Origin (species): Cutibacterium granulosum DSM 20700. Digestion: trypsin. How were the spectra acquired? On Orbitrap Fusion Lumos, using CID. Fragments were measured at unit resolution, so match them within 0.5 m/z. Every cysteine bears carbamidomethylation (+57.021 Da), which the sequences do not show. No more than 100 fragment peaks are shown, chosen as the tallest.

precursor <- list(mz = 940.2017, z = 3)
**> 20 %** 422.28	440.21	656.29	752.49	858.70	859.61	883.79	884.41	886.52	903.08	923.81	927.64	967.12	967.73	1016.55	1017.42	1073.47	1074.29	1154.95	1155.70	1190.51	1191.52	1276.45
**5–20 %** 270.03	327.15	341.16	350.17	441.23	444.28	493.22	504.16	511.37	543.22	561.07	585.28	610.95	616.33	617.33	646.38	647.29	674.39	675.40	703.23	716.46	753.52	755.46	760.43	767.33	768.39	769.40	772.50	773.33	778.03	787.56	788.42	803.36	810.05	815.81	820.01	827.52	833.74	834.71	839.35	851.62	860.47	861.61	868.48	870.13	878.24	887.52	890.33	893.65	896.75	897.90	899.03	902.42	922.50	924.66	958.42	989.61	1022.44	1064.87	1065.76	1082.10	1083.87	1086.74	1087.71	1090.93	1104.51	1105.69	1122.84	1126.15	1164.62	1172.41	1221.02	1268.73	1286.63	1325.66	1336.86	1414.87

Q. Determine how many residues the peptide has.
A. Residues: 27.

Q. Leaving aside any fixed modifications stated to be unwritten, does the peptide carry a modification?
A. None.

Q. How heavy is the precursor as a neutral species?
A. 2817.583 Da = 3 × (m/z − 1.00728).

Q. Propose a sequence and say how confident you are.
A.
1) IGPGDAYLVSQIAELAHRPTLIALATK | almost certain

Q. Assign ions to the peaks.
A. 1154.95 is y21++, 1073.47 is y20++, 883.79 is y25+++, 1190.51 is y22++, 967.12 is y18++, 1016.55 is y19++, 656.29 is b7-H2O, 422.28 is b5-H2O, 440.21 is b5, 886.52 is b9, 927.64 is y9, 923.81 is y17++, 1276.45 is y24++, 1065.76 is y10-H2O, 787.56 is b8, 887.52 is b9 isotope, 868.48 is b17++ or b9-H2O, 803.36 is y15++, 674.39 is b7, 493.22 is b6-H2O, 703.23 is y13++, 1083.87 is y10, 441.23 is b5 isotope, 511.37 is b6, 769.40 is b8-H2O, 1336.86 is b26++, 675.40 is b7 isotope, 1286.63 is b25++, 1414.87 is b14, 1221.02 is y11, 610.95 is y11++

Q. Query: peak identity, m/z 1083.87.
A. The peak at m/z 1083.87 belongs to y10, i.e. the last 10 residues (RPTLIALATK), charge 1+.